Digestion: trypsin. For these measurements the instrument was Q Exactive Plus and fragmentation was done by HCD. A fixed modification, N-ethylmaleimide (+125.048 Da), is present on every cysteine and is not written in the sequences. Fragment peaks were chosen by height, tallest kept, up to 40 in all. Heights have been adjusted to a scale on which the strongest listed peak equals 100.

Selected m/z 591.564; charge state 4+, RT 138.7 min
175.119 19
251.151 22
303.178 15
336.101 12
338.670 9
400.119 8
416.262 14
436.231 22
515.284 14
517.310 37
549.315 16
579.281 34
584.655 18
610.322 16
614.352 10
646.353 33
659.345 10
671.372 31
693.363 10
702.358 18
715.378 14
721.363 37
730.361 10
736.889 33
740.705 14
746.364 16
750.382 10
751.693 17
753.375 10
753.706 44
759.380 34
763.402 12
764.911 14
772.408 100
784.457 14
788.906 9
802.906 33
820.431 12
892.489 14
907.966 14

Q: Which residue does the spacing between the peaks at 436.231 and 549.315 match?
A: A gap of 113.084 fits leucine or isoleucine (L/I), residue mass 113.084.

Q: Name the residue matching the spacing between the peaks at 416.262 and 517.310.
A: The gap amounts to 101.048; the matching residue is threonine (T) at residue mass 101.048.

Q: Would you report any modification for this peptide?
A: Yes - deamidation on N6.

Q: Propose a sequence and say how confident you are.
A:
1. IHNALN[Deamidated]GVAEEREGLLETIQR, 0.95

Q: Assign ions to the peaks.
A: y1 (175.119) | y2 (303.178) | y3 (416.262) | y4 (517.310) | y5 (646.353) | y12^2 (736.889) | y13^2 (772.408) | y16^2 (907.966) | b2 (251.151) | b4 (436.231) | b5 (549.315) | b7 (721.363) | b8 (820.431) | b14^2 (746.364) | b15^2 (802.906) | y13-H2O^2 (763.402)